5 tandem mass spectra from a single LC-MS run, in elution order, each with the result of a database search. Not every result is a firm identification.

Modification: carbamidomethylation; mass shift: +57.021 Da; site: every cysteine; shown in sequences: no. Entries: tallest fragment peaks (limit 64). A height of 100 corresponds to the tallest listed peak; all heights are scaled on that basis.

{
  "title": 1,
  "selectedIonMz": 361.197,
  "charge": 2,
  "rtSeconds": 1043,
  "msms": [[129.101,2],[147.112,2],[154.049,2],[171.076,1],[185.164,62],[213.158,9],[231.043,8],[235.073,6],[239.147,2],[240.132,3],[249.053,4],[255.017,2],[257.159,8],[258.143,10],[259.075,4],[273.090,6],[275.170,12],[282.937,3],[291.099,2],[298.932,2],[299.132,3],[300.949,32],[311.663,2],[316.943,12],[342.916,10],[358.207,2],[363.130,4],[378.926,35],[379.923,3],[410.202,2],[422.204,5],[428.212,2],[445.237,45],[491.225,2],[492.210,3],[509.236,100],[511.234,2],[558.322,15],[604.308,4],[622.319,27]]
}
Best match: VISM[+15.9949]QK (confidence 0.99)
Peak identities: y1-H2O 129.101; y1 147.112; a2 185.164; b2 213.158; internal-SM[+15.9949] 235.073; y2-H2O 257.159; y2-NH3 258.143; y2 275.170; y5++ 311.663; y3-CH4SO 358.207; internal-SM[+15.9949]Q 363.130; y3 422.204; y4-CH4SO 445.237; y4-H2O 491.225; y4-NH3 492.210; y4 509.236; y5-CH4SO 558.322; y5-H2O 604.308; y5 622.319

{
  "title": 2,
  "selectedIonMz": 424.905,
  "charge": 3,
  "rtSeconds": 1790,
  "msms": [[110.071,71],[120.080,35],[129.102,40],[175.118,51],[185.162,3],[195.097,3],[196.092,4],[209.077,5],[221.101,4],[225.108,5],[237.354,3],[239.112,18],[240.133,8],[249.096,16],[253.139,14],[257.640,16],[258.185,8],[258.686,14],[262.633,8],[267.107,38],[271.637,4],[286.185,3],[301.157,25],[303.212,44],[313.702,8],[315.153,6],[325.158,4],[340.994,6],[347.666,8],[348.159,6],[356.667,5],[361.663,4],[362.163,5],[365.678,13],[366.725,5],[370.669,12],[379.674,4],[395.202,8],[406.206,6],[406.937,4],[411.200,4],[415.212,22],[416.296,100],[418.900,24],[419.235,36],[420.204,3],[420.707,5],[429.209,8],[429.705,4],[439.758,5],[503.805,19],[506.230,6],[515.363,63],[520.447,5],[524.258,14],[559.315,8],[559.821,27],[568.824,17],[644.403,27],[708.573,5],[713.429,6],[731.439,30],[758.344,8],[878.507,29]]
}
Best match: HEKFSEVLKR (confidence 0.99)
Peak identities: Imm-H 110.071; Imm-F 120.080; y1 175.118; a2 239.112; b2-H2O 249.096; y4++ 258.185; b4-H2O++ 262.633; b2 267.107; b4++ 271.637; y2-NH3 286.185; y2 303.212; y5-H2O++ 313.702; b5++ 315.153; b6-H2O++ 370.669; b6++ 379.674; b3 395.202; y3 416.296; prec-H2O+++ 418.900; prec-NH3+++ 419.235; b7-H2O++ 420.204; b7++ 429.209; y7++ 439.758; y8++ 503.805; y4 515.363; b4-H2O 524.258; y9-H2O++ 559.315; y9-NH3++ 559.821; y5 644.403; y6-H2O 713.429; y6 731.439; b6 758.344; y7 878.507

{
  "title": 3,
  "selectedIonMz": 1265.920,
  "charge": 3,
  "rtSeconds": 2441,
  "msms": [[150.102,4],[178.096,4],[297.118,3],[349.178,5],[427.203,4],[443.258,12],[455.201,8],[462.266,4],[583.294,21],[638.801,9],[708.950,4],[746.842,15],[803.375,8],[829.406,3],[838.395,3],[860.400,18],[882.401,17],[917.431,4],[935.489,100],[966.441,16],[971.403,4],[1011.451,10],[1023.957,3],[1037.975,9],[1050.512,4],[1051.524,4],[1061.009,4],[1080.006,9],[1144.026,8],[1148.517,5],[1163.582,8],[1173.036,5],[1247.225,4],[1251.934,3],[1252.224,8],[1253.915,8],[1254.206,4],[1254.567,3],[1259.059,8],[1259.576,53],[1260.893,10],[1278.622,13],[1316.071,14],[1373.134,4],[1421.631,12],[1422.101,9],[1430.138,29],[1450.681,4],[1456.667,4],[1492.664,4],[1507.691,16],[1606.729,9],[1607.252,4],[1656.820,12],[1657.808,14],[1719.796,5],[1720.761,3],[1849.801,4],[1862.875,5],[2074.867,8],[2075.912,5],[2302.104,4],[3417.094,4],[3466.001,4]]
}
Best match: [+42.0106]-HGGYKPSDEHKTDLNPDNLQGGDDLDPNYVLSSR (confidence 0.90)
Peak identities: y3 349.178; y4 462.266; y8 935.489; y19++ 1037.975; y9 1050.512; y9 13C 1051.524; y10 1163.582; b23++ 1259.576; y11 1278.622; b26-H2O++ 1422.101; y13 1450.681; y26++ 1456.667; y14 1507.691; y17 1862.875; y21 2302.104

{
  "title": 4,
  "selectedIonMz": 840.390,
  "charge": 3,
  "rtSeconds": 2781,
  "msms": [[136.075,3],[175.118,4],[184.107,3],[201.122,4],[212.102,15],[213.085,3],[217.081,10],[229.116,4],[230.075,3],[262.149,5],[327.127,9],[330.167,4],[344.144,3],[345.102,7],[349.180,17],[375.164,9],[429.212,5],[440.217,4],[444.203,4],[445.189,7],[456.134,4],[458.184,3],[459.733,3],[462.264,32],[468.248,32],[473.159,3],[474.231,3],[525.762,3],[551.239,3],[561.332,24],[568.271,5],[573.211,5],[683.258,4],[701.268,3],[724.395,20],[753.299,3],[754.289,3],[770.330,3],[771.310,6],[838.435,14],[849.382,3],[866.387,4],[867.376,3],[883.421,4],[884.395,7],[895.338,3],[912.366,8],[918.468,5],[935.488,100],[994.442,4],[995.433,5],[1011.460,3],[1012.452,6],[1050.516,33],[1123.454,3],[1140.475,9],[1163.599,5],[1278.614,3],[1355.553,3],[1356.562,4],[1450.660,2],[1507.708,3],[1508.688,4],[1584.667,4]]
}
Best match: TDLN[+0.9840]PDNLQGGDDLDPNYVLSSR (confidence 0.70); alternatively TDLNPDN[+0.9840]LQGGDDLDPNYVLSSR (confidence 0.20)
The site of the modification is ambiguous.
Peak identities (top candidate): Imm-Y 136.075; y1 175.118; internal-PN-CO 184.107; internal-LS 201.122; internal-PN 212.102; internal-N[+0.9840]P 213.085; b2 217.081; internal-DL 229.116; internal-DN 230.075; y2 262.149; internal-PDN 327.127; b3 330.167; internal-DLN[+0.9840] 344.144; internal-GGDD 345.102; y3 349.180; internal-PNY 375.164; b4 445.189; y8-NH3++ 459.733; y4 462.264; y8++ 468.248; internal-PNYV 474.231; y9++ 525.762; y5 561.332; internal-PDNLQ 568.271; y6 724.395; b7-H2O 753.299; b7-NH3 754.289; b7 771.310; y7 838.435; b8-H2O 866.387; b8-NH3 867.376; b8 884.395; y8-NH3 918.468; y8 935.488; b9-H2O 994.442; b9-NH3 995.433; b9 1012.452; y9 1050.516; y10 1163.599; y11 1278.614; y13 1450.660; b15 1584.667

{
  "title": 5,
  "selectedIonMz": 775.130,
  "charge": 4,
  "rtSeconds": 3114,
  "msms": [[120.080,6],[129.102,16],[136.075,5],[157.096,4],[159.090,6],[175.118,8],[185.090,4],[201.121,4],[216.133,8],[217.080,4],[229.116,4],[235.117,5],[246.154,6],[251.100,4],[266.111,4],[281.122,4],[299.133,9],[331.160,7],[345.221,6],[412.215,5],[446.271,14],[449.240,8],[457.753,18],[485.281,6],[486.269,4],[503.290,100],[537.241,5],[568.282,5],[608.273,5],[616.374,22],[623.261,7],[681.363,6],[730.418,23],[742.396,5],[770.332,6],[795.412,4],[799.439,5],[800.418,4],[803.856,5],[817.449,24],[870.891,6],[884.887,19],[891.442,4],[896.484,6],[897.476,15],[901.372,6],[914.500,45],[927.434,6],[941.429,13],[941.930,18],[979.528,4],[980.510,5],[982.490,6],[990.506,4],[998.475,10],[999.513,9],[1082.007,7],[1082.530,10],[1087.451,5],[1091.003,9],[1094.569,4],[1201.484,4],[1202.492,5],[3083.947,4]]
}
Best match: [+43.0058]-KAGHPFMWNQHLGYVLTCPSNLGTGLR (confidence 0.90)
Peak identities: Imm-F 120.080; Imm-Y 136.075; internal-PS-CO 157.096; Imm-W 159.090; y1 175.118; internal-PS 185.090; internal-HP 235.117; internal-PSN-H2O 281.122; internal-PSN 299.133; y3 345.221; internal-PSNL 412.215; y4 446.271; y9-NH3++ 449.240; y9++ 457.753; y5-H2O 485.281; y5-NH3 486.269; y5 503.290; y6 616.374; y7 730.418; y15-H2O++ 795.412; y8-H2O 799.439; y8-NH3 800.418; y8 817.449; y9-H2O 896.484; y9-NH3 897.476; y9 914.500

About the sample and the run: The biological material was derived from Homo sapiens. Protease used: trypsin. Fragmentation: HCD.